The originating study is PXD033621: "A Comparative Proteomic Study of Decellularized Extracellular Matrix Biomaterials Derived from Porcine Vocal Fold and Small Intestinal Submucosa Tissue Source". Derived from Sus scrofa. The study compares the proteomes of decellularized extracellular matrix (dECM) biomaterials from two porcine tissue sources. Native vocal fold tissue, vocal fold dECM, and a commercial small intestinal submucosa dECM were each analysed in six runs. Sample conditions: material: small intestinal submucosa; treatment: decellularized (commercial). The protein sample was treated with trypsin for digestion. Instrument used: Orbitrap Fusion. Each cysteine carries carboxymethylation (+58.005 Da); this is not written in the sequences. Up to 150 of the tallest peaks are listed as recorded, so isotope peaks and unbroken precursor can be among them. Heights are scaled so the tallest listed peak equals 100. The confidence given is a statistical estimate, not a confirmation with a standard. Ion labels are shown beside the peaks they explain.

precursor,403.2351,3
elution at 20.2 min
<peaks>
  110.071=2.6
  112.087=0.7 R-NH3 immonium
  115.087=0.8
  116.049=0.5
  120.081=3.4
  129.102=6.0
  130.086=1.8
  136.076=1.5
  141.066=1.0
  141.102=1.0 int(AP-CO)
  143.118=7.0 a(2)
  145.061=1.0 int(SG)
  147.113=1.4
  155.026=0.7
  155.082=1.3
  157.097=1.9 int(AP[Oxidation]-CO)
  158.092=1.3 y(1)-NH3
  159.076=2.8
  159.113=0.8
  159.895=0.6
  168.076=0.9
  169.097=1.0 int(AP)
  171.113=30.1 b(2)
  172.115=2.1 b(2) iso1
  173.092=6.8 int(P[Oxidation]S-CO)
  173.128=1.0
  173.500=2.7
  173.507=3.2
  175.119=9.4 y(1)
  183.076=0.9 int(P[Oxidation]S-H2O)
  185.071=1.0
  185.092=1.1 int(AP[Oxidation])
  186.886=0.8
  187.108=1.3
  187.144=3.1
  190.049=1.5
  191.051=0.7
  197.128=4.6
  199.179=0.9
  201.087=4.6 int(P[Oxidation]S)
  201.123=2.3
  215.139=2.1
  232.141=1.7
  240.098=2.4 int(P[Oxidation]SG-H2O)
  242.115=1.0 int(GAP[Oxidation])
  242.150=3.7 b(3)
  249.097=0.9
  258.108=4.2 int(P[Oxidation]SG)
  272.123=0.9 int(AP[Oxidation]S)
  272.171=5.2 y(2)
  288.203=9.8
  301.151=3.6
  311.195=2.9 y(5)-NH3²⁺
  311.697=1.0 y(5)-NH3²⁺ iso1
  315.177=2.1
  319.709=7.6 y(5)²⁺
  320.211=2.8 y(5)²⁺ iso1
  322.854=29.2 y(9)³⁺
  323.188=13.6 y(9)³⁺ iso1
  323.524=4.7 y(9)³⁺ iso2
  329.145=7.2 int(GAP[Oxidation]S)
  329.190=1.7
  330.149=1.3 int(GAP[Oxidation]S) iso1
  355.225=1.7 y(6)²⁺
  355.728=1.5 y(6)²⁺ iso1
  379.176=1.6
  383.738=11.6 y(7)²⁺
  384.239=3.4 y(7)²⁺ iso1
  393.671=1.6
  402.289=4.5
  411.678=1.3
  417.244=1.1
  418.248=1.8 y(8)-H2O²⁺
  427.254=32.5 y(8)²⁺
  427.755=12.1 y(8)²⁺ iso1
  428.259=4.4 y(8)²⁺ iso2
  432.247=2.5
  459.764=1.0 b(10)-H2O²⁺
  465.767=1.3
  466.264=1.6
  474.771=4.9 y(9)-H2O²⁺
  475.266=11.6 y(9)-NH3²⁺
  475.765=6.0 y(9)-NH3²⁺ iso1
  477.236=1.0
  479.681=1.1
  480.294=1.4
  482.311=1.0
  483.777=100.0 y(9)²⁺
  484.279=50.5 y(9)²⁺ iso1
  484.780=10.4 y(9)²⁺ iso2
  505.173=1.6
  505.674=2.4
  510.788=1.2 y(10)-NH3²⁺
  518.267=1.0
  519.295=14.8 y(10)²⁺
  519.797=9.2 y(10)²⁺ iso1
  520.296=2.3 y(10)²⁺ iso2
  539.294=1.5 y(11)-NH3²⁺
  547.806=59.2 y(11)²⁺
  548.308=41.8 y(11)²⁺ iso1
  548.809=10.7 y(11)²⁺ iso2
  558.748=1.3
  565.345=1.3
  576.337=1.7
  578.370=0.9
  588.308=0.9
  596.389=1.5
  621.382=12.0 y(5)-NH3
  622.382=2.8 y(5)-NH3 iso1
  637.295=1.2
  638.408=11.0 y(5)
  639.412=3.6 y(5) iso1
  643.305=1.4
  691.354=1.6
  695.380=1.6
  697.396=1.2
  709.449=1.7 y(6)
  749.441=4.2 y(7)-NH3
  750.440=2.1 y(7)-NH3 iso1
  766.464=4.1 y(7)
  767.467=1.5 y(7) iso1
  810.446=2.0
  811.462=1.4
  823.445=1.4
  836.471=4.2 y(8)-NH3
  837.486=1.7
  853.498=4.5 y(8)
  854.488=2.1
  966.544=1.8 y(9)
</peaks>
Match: LGAP[Oxidation]SGAPLRPR - 90%
PTMs: oxidation on P4
Elemental formula: C52H90N18O15
Calculated mass: 1206.6833 Da
Precursor mass error: +0.1 ppm
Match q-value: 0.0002
Precursor neutral mass: 1206.683 Da